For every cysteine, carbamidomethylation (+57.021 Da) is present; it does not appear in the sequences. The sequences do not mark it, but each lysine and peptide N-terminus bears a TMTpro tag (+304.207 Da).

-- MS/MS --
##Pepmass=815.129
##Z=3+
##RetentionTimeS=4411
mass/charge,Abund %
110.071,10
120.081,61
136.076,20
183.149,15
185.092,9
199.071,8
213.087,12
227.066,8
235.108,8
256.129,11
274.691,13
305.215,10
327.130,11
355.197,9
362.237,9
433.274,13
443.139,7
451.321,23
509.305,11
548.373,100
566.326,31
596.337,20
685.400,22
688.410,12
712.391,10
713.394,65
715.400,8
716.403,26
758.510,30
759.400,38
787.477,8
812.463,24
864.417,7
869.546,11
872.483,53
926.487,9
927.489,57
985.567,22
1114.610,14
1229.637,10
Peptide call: QYYLLEDQTVQPLPK
Probability: 0.99
Cleavages seen: 10 of 14 | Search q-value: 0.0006 | Protein: Microspherule protein 1 (MCRS1, Q96EZ8) | Taxon: Homo sapiens | Residues whose order the peaks leave open: Q8-Q11, P12-L13
Fragment assignments:
548.373 → y2
872.483 → b4
759.400 → b3
758.510 → y4
451.321 → y1
985.567 → b5
136.076 → Y immonium
596.337 → b2
1114.610 → b6
274.691 → y2^2+
433.274 → b1
869.546 → y5-17
305.215 → tag ion
1229.637 → b7

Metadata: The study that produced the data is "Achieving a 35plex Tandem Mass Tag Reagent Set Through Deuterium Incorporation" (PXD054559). Organism(s): Homo sapiens. enzyme=trypsin. Ions fragmented via HCD.